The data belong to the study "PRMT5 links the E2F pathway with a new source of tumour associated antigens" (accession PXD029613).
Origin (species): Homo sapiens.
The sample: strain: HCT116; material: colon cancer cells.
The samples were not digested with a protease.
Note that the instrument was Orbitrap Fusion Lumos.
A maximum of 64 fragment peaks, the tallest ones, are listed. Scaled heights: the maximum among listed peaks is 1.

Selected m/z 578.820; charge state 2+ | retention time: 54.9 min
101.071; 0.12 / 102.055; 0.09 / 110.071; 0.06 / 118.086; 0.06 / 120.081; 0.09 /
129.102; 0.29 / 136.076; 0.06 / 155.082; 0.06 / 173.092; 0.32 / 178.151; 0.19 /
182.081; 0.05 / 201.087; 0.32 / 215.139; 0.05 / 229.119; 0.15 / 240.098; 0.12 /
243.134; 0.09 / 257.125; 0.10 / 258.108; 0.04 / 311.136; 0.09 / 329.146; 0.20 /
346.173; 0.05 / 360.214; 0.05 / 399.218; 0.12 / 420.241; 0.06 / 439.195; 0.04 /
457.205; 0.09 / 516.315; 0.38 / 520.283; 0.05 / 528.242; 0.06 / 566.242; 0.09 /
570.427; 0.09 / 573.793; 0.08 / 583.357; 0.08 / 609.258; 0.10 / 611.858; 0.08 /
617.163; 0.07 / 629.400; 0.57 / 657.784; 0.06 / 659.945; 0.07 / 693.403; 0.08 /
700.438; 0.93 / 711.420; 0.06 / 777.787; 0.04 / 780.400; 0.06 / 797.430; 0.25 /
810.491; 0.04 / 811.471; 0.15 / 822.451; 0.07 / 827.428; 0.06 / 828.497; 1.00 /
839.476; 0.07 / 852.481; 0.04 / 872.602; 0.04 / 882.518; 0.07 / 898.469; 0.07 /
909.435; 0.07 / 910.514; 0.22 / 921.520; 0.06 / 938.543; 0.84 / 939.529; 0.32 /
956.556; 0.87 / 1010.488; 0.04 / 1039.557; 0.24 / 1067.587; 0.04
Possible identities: {"AEQQALRLEV": "secure, 99%"}
Matched intensity: 78%
Bonds covered: 8 of 9
Source protein: Histone-arginine methyltransferase CARM1 (CARM1, Q86X55)
Precursor neutral mass: 1155.625 Da
Annotation:
101.071; 0.12 <Q immonium> / 102.055; 0.09 <E immonium> / 110.071; 0.06 <none> / 118.086; 0.06 <y1+> / 120.081; 0.09 <none> /
129.102; 0.29 <none> / 136.076; 0.06 <none> / 155.082; 0.06 <none> / 173.092; 0.32 <a2+> / 178.151; 0.19 <none> /
182.081; 0.05 <none> / 201.087; 0.32 <b2+> / 215.139; 0.05 <internal LE-CO> / 229.119; 0.15 <y2-H2O+> / 240.098; 0.12 <internal EQ-H2O> /
243.134; 0.09 <internal LE> / 257.125; 0.10 <internal QQ> / 258.108; 0.04 <internal EQ> / 311.136; 0.09 <b3-H2O+> / 329.146; 0.20 <b3+> /
346.173; 0.05 <none> / 360.214; 0.05 <y3+> / 399.218; 0.12 <b7++> / 420.241; 0.06 <none> / 439.195; 0.04 <b4-H2O+> /
457.205; 0.09 <b4+> / 516.315; 0.38 <y4+> / 520.283; 0.05 <b9++> / 528.242; 0.06 <b5+> / 566.242; 0.09 <none> /
570.427; 0.09 <none> / 573.793; 0.08 <none> / 583.357; 0.08 <none> / 609.258; 0.10 <none> / 611.858; 0.08 <none> /
617.163; 0.07 <none> / 629.400; 0.57 <y5+> / 657.784; 0.06 <none> / 659.945; 0.07 <none> / 693.403; 0.08 <none> /
700.438; 0.93 <y6+> / 711.420; 0.06 <none> / 777.787; 0.04 <none> / 780.400; 0.06 <b7-NH3+> / 797.430; 0.25 <b7+> /
810.491; 0.04 <y7-H2O+> / 811.471; 0.15 <y7-NH3+> / 822.451; 0.07 <none> / 827.428; 0.06 <none> / 828.497; 1.00 <y7+> /
839.476; 0.07 <none> / 852.481; 0.04 <none> / 872.602; 0.04 <none> / 882.518; 0.07 <a8+> / 898.469; 0.07 <none> /
909.435; 0.07 <none> / 910.514; 0.22 <b8+> / 921.520; 0.06 <none> / 938.543; 0.84 <y8-H2O+> / 939.529; 0.32 <y8-NH3+> /
956.556; 0.87 <y8+> / 1010.488; 0.04 <none> / 1039.557; 0.24 <b9+> / 1067.587; 0.04 <y9-H2O+>